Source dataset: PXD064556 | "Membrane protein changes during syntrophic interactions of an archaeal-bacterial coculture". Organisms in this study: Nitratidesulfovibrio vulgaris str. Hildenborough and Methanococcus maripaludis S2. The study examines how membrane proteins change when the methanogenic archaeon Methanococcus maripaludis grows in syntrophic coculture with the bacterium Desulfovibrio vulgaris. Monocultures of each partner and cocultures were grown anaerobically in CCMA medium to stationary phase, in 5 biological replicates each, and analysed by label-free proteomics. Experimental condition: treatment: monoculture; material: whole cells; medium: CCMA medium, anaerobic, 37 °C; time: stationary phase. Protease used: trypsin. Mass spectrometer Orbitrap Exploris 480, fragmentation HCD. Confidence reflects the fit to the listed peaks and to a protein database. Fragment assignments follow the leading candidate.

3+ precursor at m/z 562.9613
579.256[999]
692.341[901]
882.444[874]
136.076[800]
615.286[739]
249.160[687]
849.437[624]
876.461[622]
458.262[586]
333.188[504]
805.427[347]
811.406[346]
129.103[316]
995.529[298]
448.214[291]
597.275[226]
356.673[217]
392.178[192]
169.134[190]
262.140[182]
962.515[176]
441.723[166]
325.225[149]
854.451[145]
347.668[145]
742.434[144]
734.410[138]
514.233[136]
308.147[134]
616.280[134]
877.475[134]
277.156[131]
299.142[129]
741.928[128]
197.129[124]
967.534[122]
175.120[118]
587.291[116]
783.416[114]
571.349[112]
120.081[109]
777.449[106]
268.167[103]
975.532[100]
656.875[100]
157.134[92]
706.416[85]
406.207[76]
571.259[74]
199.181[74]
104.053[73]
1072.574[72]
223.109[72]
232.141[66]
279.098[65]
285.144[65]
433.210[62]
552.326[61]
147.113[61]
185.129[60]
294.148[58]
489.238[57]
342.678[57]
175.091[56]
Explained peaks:
mz,ion
175.120,y(1)+
333.188,y(3)+
448.214,y(4)+
579.256,y(5)+
692.341,y(6)+
805.427,y(7)+
876.461,y(8)+
975.532,y(9)+
1072.574,y(10)+
514.233,b(4)+
615.286,b(5)+
308.147,b(5)++
356.673,b(6)++
811.406,b(7)+
406.207,b(7)++
882.444,b(8)+
441.723,b(8)++
995.529,b(9)+
597.275,b(5)-H2O+
299.142,b(5)-H2O++
347.668,b(6)-H2O++
433.210,b(8)-NH3++
587.291,a(5)+
783.416,a(7)+
854.451,a(8)+
967.534,a(9)+
157.134,int. AI-CO
169.134,int. PV-CO
185.129,int. AI
197.129,int. PV
268.167,int. PVA
104.053,imm(M)
Candidate: RNENTPVAILMDGTR (99%)
Elemental formula: C69H119N23O24S | Error: +6.0 ppm | Backbone bonds with an ion: 10 of 14 | From protein: uroporphyrinogen-III C-methyltransferase (cobA, Q6LYM4) | Neutral mass: 1685.862 Da | Order not fixed by the main ion series: R1-N4, G13-T14